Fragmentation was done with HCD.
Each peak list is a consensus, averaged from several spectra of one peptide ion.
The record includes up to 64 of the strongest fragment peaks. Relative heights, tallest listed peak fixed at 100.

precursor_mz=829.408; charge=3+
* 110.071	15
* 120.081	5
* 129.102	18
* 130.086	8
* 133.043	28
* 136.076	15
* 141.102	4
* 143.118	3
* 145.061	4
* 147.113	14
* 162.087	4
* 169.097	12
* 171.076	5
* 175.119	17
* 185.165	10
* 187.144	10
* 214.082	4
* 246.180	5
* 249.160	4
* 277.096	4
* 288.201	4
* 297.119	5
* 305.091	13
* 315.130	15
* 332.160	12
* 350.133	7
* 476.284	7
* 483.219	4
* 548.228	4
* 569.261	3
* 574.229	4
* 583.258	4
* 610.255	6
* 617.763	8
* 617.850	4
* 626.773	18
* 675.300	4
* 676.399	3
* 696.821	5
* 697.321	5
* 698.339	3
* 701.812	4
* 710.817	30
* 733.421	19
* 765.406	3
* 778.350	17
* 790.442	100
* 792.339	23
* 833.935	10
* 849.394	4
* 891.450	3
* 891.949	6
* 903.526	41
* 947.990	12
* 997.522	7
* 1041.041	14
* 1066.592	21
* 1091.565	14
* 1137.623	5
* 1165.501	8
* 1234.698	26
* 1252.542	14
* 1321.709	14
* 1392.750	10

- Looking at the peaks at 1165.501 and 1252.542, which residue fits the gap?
  The match is serine (S): gap 87.041, residue mass 87.032.

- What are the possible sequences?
  SGC(cam)TSVIDHHASPAYIGGSLSTLR
P(correct): 99%

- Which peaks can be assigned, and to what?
  175.119: y1, 288.201: y2, 476.284: y4, 676.399: y6, 733.421: y7, 790.442: y8, 903.526: y9, 1066.592: y10, 1137.623: y11, 617.850: y12++, 1321.709: y13, 1392.750: y14, 765.406: y15++, 833.935: y16++, 891.450: y17++, 947.990: y18++, 997.522: y19++, 1041.041: y20++, 1091.565: y21++, 145.061: b2, 305.091: b3, 1165.501: b11, 583.258: b11++, 1252.542: b12, 626.773: b12++, 675.300: b13++, 710.817: b14++, 574.229: b6-H2O, 617.763: b12-H2O++, 701.812: b14-H2O++, 277.096: a3, 141.102: int. PA-CO, 169.097: int. PA, 332.160: int. PAY, 110.071: imm(H), 133.043: imm(C(cam)), 136.076: imm(Y), 891.949: y17++ 13C